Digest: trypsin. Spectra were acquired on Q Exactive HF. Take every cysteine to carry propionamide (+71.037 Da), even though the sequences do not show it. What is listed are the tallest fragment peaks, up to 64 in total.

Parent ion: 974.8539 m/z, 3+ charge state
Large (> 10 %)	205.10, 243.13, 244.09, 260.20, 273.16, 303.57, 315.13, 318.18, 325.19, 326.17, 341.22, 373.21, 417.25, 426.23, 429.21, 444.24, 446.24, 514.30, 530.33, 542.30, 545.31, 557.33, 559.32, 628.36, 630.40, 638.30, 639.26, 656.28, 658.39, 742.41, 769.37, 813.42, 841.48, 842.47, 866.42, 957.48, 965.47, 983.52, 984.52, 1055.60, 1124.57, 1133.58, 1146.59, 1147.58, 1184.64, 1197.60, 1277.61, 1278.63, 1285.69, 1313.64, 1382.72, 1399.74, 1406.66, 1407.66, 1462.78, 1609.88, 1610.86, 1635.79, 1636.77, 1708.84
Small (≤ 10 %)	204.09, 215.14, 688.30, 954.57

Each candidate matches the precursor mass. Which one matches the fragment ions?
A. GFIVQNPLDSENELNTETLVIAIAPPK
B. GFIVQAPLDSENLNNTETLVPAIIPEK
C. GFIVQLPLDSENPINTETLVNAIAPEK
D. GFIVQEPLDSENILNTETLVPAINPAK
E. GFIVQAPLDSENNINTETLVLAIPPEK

C, namely GFIVQLPLDSENPINTETLVNAIAPEK. Looking at matched b and y ions, we get 6 for A, 5 for B, 17 for C, 4 for D and 5 for E.

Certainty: near certain
Labelled peaks: 373.21 y3, 444.24 y4, 318.18 b3, 1399.74 y13, 658.39 b6, 841.48 y8, 1055.60 y10, 742.41 y7, 1285.69 y12, 1184.64 y11, 417.25 b4, 1382.72 y13-NH3, 545.31 b5, 1124.57 y21-NH3++, 1609.88 y15, 205.10 b2, 325.19 int. NPI, 628.36 y6, 326.17 int. PLD, 630.40 a6, 341.22 int. IVQ, 244.09 int. EN, 557.33 y5, 426.23 y4-H2O, 215.14 int. TL, 954.57 y9